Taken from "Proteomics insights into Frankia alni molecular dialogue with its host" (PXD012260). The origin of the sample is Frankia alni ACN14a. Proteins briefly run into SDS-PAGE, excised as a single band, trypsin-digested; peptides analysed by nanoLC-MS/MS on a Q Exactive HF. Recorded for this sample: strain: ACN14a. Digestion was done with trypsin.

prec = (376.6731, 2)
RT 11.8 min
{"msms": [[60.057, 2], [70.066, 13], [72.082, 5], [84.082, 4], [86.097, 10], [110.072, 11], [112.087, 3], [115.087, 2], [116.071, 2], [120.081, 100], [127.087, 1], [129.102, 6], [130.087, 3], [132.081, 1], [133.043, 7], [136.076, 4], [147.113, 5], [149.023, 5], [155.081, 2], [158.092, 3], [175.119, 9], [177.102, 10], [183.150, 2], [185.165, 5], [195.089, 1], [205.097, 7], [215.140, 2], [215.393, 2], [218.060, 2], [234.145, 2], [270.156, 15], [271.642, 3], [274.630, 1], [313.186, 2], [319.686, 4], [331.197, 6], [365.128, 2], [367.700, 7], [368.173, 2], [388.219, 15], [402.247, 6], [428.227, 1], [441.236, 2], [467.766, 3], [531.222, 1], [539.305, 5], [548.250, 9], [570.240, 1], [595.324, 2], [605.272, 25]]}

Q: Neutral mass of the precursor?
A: 751.332 Da = 2 × (m/z − 1.00728).

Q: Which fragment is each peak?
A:
147.11	y1 +K
234.15	y2 +S
331.20	y3 +P
388.22	y4 +G
548.25	y5 +C[Carbamidomethyl]
274.63	y5++
605.27	y6 +G
205.10	b2 +FG
365.13	b3 +C[Carbamidomethyl]
129.10	y1-H2O
130.09	y1-NH3
313.19	y3-H2O
531.22	y5-NH3
177.10	a2
127.09	int(GP-CO)
155.08	int(GP)
218.06	int(GC[Carbamidomethyl])
70.07	P immonium
84.08	K-NH3 immonium
120.08	F immonium
133.04	C(cam) immonium

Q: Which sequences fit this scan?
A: FGC[Carbamidomethyl]GPSK, 99%

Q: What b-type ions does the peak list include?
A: b2 and b3.

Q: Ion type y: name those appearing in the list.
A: y1, y2, y3, y4, y5 and y6.

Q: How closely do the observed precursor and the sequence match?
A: The mass error is -0.9 ppm, as the calculated m/z is 376.6734.

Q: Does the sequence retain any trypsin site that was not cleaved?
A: No, none.